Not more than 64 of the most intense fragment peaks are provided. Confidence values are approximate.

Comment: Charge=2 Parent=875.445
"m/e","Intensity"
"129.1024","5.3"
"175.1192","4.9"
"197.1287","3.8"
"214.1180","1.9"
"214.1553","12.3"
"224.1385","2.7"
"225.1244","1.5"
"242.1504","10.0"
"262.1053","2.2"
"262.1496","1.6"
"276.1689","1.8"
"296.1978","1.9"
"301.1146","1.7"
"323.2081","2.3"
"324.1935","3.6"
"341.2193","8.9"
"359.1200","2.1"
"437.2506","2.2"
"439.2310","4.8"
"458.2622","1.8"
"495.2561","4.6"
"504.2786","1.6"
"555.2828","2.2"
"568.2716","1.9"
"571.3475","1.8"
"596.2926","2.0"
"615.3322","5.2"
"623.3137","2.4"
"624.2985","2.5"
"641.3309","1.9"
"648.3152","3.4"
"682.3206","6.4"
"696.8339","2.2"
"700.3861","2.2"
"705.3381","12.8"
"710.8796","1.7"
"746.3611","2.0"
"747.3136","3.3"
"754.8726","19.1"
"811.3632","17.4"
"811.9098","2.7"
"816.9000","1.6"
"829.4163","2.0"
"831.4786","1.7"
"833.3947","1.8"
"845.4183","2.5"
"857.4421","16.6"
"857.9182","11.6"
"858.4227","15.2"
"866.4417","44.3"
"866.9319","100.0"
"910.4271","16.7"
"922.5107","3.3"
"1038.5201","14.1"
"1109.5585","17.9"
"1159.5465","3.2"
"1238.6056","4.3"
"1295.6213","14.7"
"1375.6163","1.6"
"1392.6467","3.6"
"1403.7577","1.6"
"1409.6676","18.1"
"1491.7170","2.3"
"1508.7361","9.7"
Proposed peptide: QLVNGEAKVENEYTR
Confidence: near certain, 99%
Modifications: none | Intensity explained: 79% | Bond coverage: 13 of 14 | Protein: Hydrogenase expression/formation protein (hypD, Q6M0I1) | Protein positions: 233-247 | Precursor neutral mass: 1748.875 Da | Order not fixed by the main ion series: Q1-L2
Peak labels: 175.1192 y1, 214.1180 internal VN, 214.1553 a2, 224.1385 b2-H2O, 225.1244 b2-NH3, 242.1504 b2, 276.1689 y2, 301.1146 internal NGE, 323.2081 b3-H2O, 324.1935 b3-NH3, 341.2193 b3, 437.2506 b4-H2O, 439.2310 y3, 495.2561 b5-NH3, 555.2828 y9++, 568.2716 y4, 623.3137 b6-H2O, 624.2985 b6-NH3, 641.3309 b6, 648.3152 y11++, 682.3206 y5, 705.3381 y12++, 746.3611 y13-NH3++, 754.8726 y13++, 811.3632 y6, 866.4417 precursor-H2O++, 866.9319 precursor-NH3++, 910.4271 y7, 922.5107 b9-NH3, 1038.5201 y8, 1109.5585 y9, 1238.6056 y10, 1295.6213 y11, 1392.6467 y12-NH3, 1409.6676 y12, 1491.7170 y13-NH3, 1508.7361 y13

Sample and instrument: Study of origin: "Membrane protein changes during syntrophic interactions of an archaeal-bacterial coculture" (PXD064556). Species in the dataset: Nitratidesulfovibrio vulgaris str. Hildenborough and Methanococcus maripaludis S2. Sample conditions: treatment: monoculture; material: whole cells; medium: CCMA medium, anaerobic, 37 °C; time: stationary phase. Proteolysis was carried out with trypsin. Acquired on Orbitrap Exploris 480 with HCD.